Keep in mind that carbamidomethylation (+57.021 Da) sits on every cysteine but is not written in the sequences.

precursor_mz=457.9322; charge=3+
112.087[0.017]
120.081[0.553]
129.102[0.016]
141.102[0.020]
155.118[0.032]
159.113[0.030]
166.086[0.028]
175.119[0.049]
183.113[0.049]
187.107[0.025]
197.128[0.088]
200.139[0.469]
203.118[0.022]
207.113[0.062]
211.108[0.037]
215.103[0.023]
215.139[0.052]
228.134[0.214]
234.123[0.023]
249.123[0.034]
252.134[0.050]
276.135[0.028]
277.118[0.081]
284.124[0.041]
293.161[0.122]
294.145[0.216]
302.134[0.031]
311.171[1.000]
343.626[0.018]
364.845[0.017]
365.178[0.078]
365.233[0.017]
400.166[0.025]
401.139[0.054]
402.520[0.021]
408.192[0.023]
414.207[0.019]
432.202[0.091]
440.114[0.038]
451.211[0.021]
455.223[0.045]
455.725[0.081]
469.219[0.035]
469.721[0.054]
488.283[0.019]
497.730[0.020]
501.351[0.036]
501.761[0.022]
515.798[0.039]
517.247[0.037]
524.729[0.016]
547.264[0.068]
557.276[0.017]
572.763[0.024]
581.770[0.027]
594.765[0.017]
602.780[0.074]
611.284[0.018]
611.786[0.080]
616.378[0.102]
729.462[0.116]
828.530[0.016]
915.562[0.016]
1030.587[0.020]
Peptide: ELVDSVLDVVRK, 85%
PTMs: none; Elemental formula: C60H106N16O20; Theoretical neutral mass: 1370.7769 Da; Precursor error: -1.6 ppm; Intensity explained: 9%; Bond coverage: 6 of 11; Order not shown by the fragments: E1-V3, V9-K12
Interpreted peaks: 112.087 -> imm R-NH3 | 129.102 -> y1-H2O | 215.139 -> a2 | 365.233 -> y6^2 | 501.351 -> y4 | 515.798 -> y9^2 | 616.378 -> y5 | 729.462 -> y6 | 828.530 -> y7 | 915.562 -> y8 | 1030.587 -> y9

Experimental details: Source species: Bos taurus. The sample: material: rod outer segment membranes. Protein digestion was performed with trypsin. The spectra come from Orbitrap Exploris 480, and fragmentation was by HCD.